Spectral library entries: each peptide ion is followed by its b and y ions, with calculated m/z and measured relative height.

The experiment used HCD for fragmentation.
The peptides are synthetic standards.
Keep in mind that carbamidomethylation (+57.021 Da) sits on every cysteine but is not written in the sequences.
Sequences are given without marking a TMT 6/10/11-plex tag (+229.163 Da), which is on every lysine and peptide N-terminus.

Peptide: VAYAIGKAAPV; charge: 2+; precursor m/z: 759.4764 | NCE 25
652.411	100 "b9(2+)"
616.892	13 "b8(2+)"
581.373	7 "b7(2+)"
329.239	6 "b1"
1189.714	6 "y10"
747.460	5 "b5"
771.493	5 "y6"
215.139	4 "y2"
563.339	4 "b3"
400.276	3 "b2"
634.376	3 "b4"
700.937	3 "b10(2+)"
884.577	3 "y7"
955.614	3 "y8"
1118.677	3 "y9"
1303.814	2 "b9"

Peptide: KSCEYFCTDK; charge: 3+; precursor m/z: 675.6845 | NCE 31
376.276	100 "y1"
825.389	97 "b9(2+)"
563.802	90 "b5(2+)"
482.270	87 "b4(2+)"
637.336	85 "b6(2+)"
752.381	76 "y4"
899.449	59 "y5"
592.350	52 "y3"
717.352	48 "b7(2+)"
491.303	32 "y2"
1062.513	29 "y6"
1126.597	19 "b5"
417.749	16 "b3(2+)"
376.694	13 "y4(2+)"
767.875	12 "b8(2+)"
963.533	12 "b4"
294.218	9 "b1(2+)"
1273.665	9 "b6"
1191.555	8 "y7"
337.734	7 "b2(2+)"
587.428	7 "b1"
450.228	6 "y5(2+)"
1351.586	4 "y8"
1438.618	4 "y9"
531.760	3 "y6(2+)"

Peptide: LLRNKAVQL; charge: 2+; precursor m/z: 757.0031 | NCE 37
691.456	100 "b8(2+)"
627.427	79 "b7(2+)"
577.892	69 "b6(2+)"
343.254	26 "b1"
542.374	21 "b5(2+)"
612.439	17 "b3"
456.338	12 "b2"
901.567	12 "y6"
726.482	10 "b4"
787.524	10 "y5"
1170.752	10 "y8"
1253.846	7 "b7"
260.160	5 "y2"
529.338	5 "y7(2+)"
1057.668	5 "y7"
132.102	2 "y1"

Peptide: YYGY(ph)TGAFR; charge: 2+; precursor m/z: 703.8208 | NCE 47
175.119	100 "y1"
393.234	67 "b1"
613.318	44 "b3"
556.297	22 "b2"
322.187	20 "y2"
450.246	15 "y4"
856.348	10 "b4"
1014.417	8 "b6"
551.294	6 "y5"
851.345	4 "y7"
957.396	3 "b5"
426.176	1 "y7(2+)"

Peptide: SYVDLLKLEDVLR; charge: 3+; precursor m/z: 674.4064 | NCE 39
817.974	100 "b10(2+)"
387.271	86 "y3"
664.429	86 "y9(2+)"
175.119	68 "y1"
694.361	65 "b4"
639.397	33 "b7(2+)"
867.508	19 "b11(2+)"
317.202	16 "b1"
502.298	16 "y4"
924.050	15 "b12(2+)"
480.266	14 "b2"
760.460	14 "b9(2+)"
807.445	12 "b5"
579.334	10 "b3"
695.939	10 "b8(2+)"
551.345	9 "y7(2+)"
744.425	9 "y6"
721.943	7 "y10(2+)"
771.477	7 "y11(2+)"
853.008	7 "y12(2+)"
288.203	6 "y2"
607.887	6 "y8(2+)"
631.341	6 "y5"
920.529	6 "b6"
1101.683	3 "y7"

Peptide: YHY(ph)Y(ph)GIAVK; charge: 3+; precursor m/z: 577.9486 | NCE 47
530.292	100 "b2"
376.276	85 "y1"
387.165	62 "b3(2+)"
393.234	55 "b1"
546.381	40 "y3"
265.650	39 "b2(2+)"
508.680	33 "b4(2+)"
475.344	29 "y2"
537.190	15 "b5(2+)"
773.322	8 "b3"
716.487	5 "y5"
1073.373	4 "b5"
659.465	3 "y4"
1016.352	3 "b4"

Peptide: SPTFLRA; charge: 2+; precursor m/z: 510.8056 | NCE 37
662.371	100 "b4"
704.409	63 "y6"
317.202	62 "b1"
515.303	62 "b3"
466.282	35 "b6(2+)"
775.455	28 "b5"
607.356	11 "y5"
246.156	8 "y2"
359.240	5 "y3"

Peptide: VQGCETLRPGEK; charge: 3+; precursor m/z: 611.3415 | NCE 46
659.393	100 "y4"
329.239	44 "b1"
803.392	39 "b5"
562.340	32 "y3"
376.276	31 "y1"
457.297	31 "b2"
674.349	26 "b4"
514.319	25 "b3"
904.440	20 "b6"
515.316	11 "y7(2+)"
253.163	10 "y2(2+)"
752.393	10 "y11(2+)"
1017.524	8 "b7"
505.318	7 "y2"
688.364	7 "y10(2+)"
330.200	5 "y4(2+)"
587.316	4 "b8(2+)"
1375.720	4 "y10"
464.793	3 "y6(2+)"
579.838	2 "y8(2+)"
728.874	2 "b11(2+)"
815.494	2 "y5"
1029.625	2 "y7"
408.250	1 "y5(2+)"
928.578	1 "y6"
1158.668	1 "y8"

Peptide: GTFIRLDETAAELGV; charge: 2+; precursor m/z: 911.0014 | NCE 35
767.909	100 "y14(2+)"
767.409	81 "b12(2+)"
702.888	31 "b11(2+)"
516.806	30 "b7(2+)"
823.951	19 "b13(2+)"
667.369	18 "b10(2+)"
852.462	13 "b14(2+)"
175.108	9 "y2"
631.851	9 "b9(2+)"
1534.811	8 "y14"
581.327	7 "b8(2+)"
1533.811	7 "b12"
288.192	6 "y3"
535.308	6 "b3"
648.392	6 "b4"
287.192	4 "b1"
1032.604	4 "b7"
1404.768	4 "b11"
388.239	3 "b2"
1333.731	3 "b10"
118.086	2 "y1"
1161.646	1 "b8"
1433.763	1 "y13"

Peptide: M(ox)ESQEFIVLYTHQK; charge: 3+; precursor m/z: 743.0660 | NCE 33
504.334	100 "y2"
641.393	86 "y3"
742.441	77 "y4"
376.276	74 "y1"
321.200	63 "y3(2+)"
905.504	58 "y5"
850.381	53 "b5"
997.450	48 "b6"
371.724	33 "y4(2+)"
1018.588	33 "y6"
509.798	31 "y6(2+)"
453.256	28 "y5(2+)"
1110.534	24 "b7"
559.332	18 "y7(2+)"
1209.602	15 "b8"
1117.657	13 "y7"
721.339	10 "b4"
1322.686	7 "b9"
689.408	6 "y9(2+)"
377.206	5 "b1"
506.248	5 "b2"
593.280	5 "b3"
861.475	4 "y12(2+)"
926.461	3 "b13(2+)"
1230.741	3 "y8"
615.874	2 "y8(2+)"

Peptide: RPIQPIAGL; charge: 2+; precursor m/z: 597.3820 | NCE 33
467.805	100 "b6(2+)"
503.324	91 "b7(2+)"
411.263	49 "b5(2+)"
531.835	45 "b8(2+)"
362.737	23 "b4(2+)"
724.467	22 "b4"
470.297	18 "y5"
189.123	14 "y2"
132.102	10 "y1"
386.271	10 "b1"
260.160	9 "y3"
934.604	9 "b6"
1005.641	6 "b7"
596.408	4 "b3"
808.493	2 "y8"
1062.662	2 "b8"